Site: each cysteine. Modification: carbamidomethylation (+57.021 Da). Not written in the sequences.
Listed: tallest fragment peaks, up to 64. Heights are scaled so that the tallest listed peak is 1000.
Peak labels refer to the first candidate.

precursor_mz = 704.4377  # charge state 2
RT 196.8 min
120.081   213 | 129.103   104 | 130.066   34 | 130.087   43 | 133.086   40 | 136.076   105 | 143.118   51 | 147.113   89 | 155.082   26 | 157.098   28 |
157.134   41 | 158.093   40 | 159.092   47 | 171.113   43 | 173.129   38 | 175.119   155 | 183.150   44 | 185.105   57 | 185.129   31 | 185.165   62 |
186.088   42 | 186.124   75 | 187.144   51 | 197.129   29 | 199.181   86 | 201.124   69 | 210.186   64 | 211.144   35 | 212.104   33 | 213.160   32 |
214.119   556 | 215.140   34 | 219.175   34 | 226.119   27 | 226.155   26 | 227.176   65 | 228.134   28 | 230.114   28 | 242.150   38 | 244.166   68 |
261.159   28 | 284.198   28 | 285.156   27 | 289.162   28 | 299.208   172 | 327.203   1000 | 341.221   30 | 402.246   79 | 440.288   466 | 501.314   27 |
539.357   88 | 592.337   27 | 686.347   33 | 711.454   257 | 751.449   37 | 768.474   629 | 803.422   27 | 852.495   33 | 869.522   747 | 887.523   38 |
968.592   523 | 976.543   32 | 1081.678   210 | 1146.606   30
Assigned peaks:
| m/z | ion |
|---|---|
| 175.119 | y1 |
| 289.162 | y2 |
| 402.246 | y3 |
| 501.314 | y4 |
| 711.454 | y6 |
| 768.474 | y7 |
| 869.522 | y8 |
| 968.592 | y9 |
| 1081.678 | y10 |
| 214.119 | b2 |
| 327.203 | b3 |
| 440.288 | b4 |
| 539.357 | b5 |
| 158.093 | y1-NH3 |
| 751.449 | y7-NH3 |
| 852.495 | y8-NH3 |
| 186.124 | a2 |
| 299.208 | a3 |
| 155.082 | GP internal |
| 173.129 | VT-CO internal |
| 183.150 | PL-CO internal |
| 185.165 | LV-CO internal |
| 199.181 | LL-CO internal |
| 201.124 | VT internal |
| 211.144 | PL internal |
| 213.160 | LV internal |
| 227.176 | LL internal |
| 228.134 | LN internal |
Call: (carb)-GLLLVTGPLVLNR
Confidence: 0.99
PTMs: carbamylation on the N-terminus
Formula: C64H114N18O17
Mass error: -0.1 ppm
Intensity explained: 77%
Backbone bonds with an ion: 10 of 12
Taxon: Homo sapiens

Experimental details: Biological source: Homo sapiens. The sample: run type: fraction series; strain: HEK293; material: cells; dose: 250 µg peptide; fraction: 05. How were the ions fragmented? By HCD.